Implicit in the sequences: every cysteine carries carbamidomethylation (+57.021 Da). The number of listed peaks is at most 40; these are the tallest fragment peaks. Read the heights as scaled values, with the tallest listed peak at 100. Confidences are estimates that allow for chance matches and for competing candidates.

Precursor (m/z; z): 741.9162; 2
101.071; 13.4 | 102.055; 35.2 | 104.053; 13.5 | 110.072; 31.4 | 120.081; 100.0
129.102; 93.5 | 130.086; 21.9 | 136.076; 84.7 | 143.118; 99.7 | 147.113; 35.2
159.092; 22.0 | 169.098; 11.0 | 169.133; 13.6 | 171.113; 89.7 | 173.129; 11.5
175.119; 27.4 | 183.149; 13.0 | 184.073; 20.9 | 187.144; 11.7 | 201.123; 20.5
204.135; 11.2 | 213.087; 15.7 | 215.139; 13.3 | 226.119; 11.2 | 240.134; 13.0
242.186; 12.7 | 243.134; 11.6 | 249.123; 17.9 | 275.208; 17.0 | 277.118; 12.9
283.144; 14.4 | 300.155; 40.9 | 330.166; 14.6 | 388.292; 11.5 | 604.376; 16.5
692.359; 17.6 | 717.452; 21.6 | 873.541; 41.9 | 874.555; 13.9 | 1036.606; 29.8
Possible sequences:
1. GLEFYGVLSELKK 0.99
Mods: none
Calculated mass: 1481.8130 Da
Matched intensity: 74%
Source protein: Elongation factor 3 (NCU09903, Q7S0E4)
Annotation: F immonium = 120.081 | a2 = 143.118 | y1-H2O = 129.102 | b2 = 171.113 | Y immonium = 136.076 | y8 = 873.541 | b3 = 300.155 | y1 = 147.113 | E immonium = 102.055 | y9 = 1036.606 | y1-NH3 = 130.086 | y6 = 717.452 | LS internal = 201.123 | EF-CO internal = 249.123 | y2 = 275.208 | LSE internal = 330.166 | LE-CO internal = 215.139 | EF internal = 277.118 | LK internal = 242.186 | LE internal = 243.134 | LS-CO internal = 173.129 | y3 = 388.292

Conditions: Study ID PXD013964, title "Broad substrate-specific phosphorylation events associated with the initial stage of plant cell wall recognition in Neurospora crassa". The sample was taken from Neurospora crassa. The sample: strain: FGSC 2489; genotype: wild type; medium: Vogel's salts, pre-grown on 2% sucrose; treatment: glucomannodextrins; dose: 2 mM; time: 2 minute. Proteins were digested with trypsin. The mass spectrometer was Q Exactive.